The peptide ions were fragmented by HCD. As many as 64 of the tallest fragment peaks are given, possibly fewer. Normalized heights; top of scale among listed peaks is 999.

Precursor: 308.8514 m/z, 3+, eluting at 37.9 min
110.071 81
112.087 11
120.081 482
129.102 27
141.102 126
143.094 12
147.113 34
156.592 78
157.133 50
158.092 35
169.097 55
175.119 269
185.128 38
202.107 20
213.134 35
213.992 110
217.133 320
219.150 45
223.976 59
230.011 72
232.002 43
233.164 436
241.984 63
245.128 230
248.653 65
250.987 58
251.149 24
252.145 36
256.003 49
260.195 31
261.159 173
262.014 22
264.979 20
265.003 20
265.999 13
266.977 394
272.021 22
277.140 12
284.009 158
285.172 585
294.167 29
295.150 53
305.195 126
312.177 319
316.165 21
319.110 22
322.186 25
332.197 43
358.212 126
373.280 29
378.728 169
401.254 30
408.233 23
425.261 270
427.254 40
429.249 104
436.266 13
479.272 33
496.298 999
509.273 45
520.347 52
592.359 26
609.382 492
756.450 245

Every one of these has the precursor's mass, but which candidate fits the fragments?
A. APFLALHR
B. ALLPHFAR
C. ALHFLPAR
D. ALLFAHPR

A - APFLALHR.

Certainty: secure
Peak labels: 175.119 (y_1+), 312.177 (y_2+), 156.592 (y_2++), 425.261 (y_3+), 213.134 (y_3++), 496.298 (y_4+), 248.653 (y_4++), 609.382 (y_5+), 305.195 (y_5++), 756.450 (y_6+), 378.728 (y_6++), 427.254 (y_7++), 285.172 (y_7+++), 169.097 (b_2+), 316.165 (b_3+), 429.249 (b_4+), 158.092 (y_1-NH3+), 294.167 (y_2-H2O+), 295.150 (y_2-NH3+), 408.233 (y_3-NH3+), 479.272 (y_4-NH3+), 592.359 (y_5-NH3+), 141.102 (a_2+), 401.254 (a_4+), 157.133 (int(LA-CO)), 185.128 (int(LA)), 217.133 (int(PF-CO)), 233.164 (int(FL-CO)), 245.128 (int(PF)), 251.149 (int(LH)), 261.159 (int(FL)), 322.186 (int(ALH)), 332.197 (int(FLA)), 358.212 (int(PFL)), 110.071 (immonium H), 112.087 (immonium R-NH3), 120.081 (immonium F)